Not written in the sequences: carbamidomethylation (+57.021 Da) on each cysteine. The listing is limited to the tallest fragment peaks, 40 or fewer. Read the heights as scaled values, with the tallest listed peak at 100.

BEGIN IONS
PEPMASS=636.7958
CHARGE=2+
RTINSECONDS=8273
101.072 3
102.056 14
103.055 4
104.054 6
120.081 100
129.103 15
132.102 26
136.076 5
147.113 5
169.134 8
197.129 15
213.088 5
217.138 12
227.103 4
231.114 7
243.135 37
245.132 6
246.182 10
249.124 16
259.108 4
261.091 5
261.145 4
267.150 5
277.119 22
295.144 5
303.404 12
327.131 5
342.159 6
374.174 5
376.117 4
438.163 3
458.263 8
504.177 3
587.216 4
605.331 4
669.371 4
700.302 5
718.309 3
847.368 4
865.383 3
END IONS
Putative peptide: IMEDQTFFEL
Reliability: firm
Chemical formula: C58H85N11O19S | Calculated mass: 1271.5744 Da | Share of listed intensity explained: 72% | Backbone bonds with an ion: 6 of 9 | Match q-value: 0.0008 | Protein: Pyruvate dehydrogenase E1 component subunit beta, mitochondrial (Pdhb, Q7K5K3) | Residues: 305-314 | Organism: Drosophila melanogaster | Neutral mass: 1271.577 Da | Specificity: one end was not made by the enzyme
Peaks accounted for: 101.072 [imm(Q)], 102.056 [imm(E)], 104.054 [imm(M)], 120.081 [imm(F)], 132.102 [y1], 217.138 [a2], 231.114 [internal TF-H2O], 243.135 [y2-H2O], 245.132 [b2], 249.124 [internal TF], 259.108 [internal FE-H2O], 261.091 [internal ME], 261.145 [y2], 267.150 [internal FF-CO], 277.119 [internal FE], 295.144 [internal FF], 374.174 [b3], 376.117 [internal MED], 504.177 [internal MEDQ], 700.302 [b6-H2O], 718.309 [b6], 847.368 [b7-H2O], 865.383 [b7]

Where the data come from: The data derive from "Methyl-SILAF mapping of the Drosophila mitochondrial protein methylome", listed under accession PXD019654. Organism of origin: Drosophila melanogaster. Proteolysis: trypsin. Frag. method: HCD.